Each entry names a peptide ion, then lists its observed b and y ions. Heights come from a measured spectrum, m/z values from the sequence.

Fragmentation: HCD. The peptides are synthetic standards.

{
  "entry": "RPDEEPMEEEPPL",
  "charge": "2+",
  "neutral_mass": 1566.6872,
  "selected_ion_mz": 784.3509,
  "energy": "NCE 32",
  "mz_array": [132.102, 229.155, 254.161, 326.207, 362.667, 369.188, 455.250, 492.708, 498.231, 557.229, 621.751, 627.273, 670.277, 724.326, 855.367, 941.428, 984.409, 1113.452, 1242.494, 1339.547],
  "intensity_array": [1, 34, 4, 100, 2, 5, 1, 2, 2, 2, 2, 10, 1, 1, 7, 1, 9, 13, 69, 2],
  "label": ["y1", "y2", "b2", "y3", "b6²⁺", "b3", "y4", "b8²⁺", "b4", "b9²⁺", "b10²⁺", "b5", "b11²⁺", "b6", "b7", "y8", "b8", "b9", "b10", "b11"]
}

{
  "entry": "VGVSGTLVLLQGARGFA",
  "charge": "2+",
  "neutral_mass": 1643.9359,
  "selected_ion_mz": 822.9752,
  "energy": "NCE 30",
  "mz_array": [157.097, 237.123, 256.166, 294.145, 343.198, 400.219, 450.246, 466.769, 501.267, 521.283, 578.305, 614.351, 676.406, 695.396, 704.917, 706.363, 713.419, 744.930, 778.451, 819.447, 826.503, 932.531, 939.587, 1031.600, 1067.646, 1124.667, 1144.684, 1195.704, 1245.731, 1302.753, 1351.806, 1389.785, 1408.827, 1488.853, 1545.875],
  "intensity_array": [12, 2, 16, 1, 11, 5, 15, 1, 7, 10, 69, 30, 3, 13, 3, 61, 17, 1, 1, 74, 10, 100, 4, 68, 2, 1, 34, 1, 15, 26, 1, 31, 1, 1, 2],
  "label": ["b2", "y2", "b3", "y3", "b4", "b5", "y4", "y9²⁺", "b6", "y5", "y6", "b7", "b14²⁺", "y14²⁺", "b15²⁺", "y7", "b8", "y15²⁺", "b16²⁺", "y8", "b9", "y9", "b10", "y10", "b11", "b12", "y11", "b13", "y12", "y13", "b14", "y14", "b15", "y15", "y16"]
}

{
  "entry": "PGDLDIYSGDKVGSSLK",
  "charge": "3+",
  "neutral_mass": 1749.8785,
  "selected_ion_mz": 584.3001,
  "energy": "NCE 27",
  "mz_array": [147.113, 155.081, 260.197, 270.108, 295.679, 347.229, 359.727, 383.193, 417.240, 434.261, 445.751, 489.267, 491.282, 498.219, 570.798, 590.351, 611.304, 627.340, 630.809, 659.320, 684.854, 718.446, 741.396, 774.367, 798.909, 802.894, 827.420, 833.473, 861.399, 890.494, 918.420, 977.526, 1033.447, 1140.589, 1161.542, 1253.674],
  "intensity_array": [33, 24, 6, 37, 2, 4, 16, 16, 3, 2, 10, 25, 26, 43, 36, 26, 31, 39, 5, 2, 32, 4, 20, 9, 35, 2, 100, 3, 3, 12, 1, 20, 7, 9, 1, 1],
  "label": ["y1", "b2", "y2", "b3", "y6²⁺", "y3", "y7²⁺", "b4", "y8²⁺", "y4", "y9²⁺", "y10²⁺", "y5", "b5", "y11²⁺", "y6", "b6", "y12²⁺", "b12²⁺", "b13²⁺", "y13²⁺", "y7", "y14²⁺", "b7", "y15²⁺", "b16²⁺", "y16²⁺", "y8", "b8", "y9", "b9", "y10", "b10", "y11", "b11", "y12"]
}

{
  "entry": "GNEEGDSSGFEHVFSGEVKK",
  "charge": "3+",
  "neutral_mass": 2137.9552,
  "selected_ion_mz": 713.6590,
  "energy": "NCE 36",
  "mz_array": [147.113, 172.072, 275.208, 301.114, 374.276, 503.319, 515.788, 560.340, 647.372, 682.354, 725.870, 769.386, 794.441, 826.899, 855.410, 893.509, 919.931, 1030.568, 1159.611, 1306.679],
  "intensity_array": [54, 100, 59, 35, 27, 5, 10, 14, 31, 16, 19, 26, 67, 7, 31, 39, 10, 36, 14, 6],
  "label": ["y1", "b2", "y2", "b3", "y3", "y4", "y9²⁺", "y5", "y6", "y12²⁺", "y13²⁺", "y14²⁺", "y7", "y15²⁺", "y16²⁺", "y8", "y17²⁺", "y9", "y10", "y11"]
}

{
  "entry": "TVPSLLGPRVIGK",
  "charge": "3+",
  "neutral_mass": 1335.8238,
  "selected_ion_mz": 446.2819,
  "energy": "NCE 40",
  "mz_array": [147.113, 159.113, 201.123, 204.134, 298.176, 317.218, 335.224, 363.735, 420.277, 476.819, 520.335, 568.861, 572.388, 669.441, 726.462, 839.546, 952.630, 1039.662],
  "intensity_array": [57, 5, 61, 45, 36, 10, 5, 7, 19, 10, 13, 8, 5, 27, 100, 64, 26, 42],
  "label": ["y1", "y3²⁺", "b2", "y2", "b3", "y3", "y6²⁺", "y7²⁺", "y8²⁺", "y9²⁺", "y10²⁺", "y11²⁺", "y5", "y6", "y7", "y8", "y9", "y10"]
}

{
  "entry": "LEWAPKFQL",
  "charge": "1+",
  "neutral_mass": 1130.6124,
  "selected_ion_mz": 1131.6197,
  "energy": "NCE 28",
  "mz_array": [243.134, 260.160, 407.229, 429.213, 500.250, 535.324, 597.303, 632.377, 703.414, 725.398, 872.466, 889.493, 1000.525, 1018.536],
  "intensity_array": [2, 1, 5, 7, 8, 3, 1, 100, 15, 2, 23, 12, 16, 3],
  "label": ["b2", "y2", "y3", "b3", "b4", "y4", "b5", "y5", "y6", "b6", "b7", "y7", "b8", "y8"]
}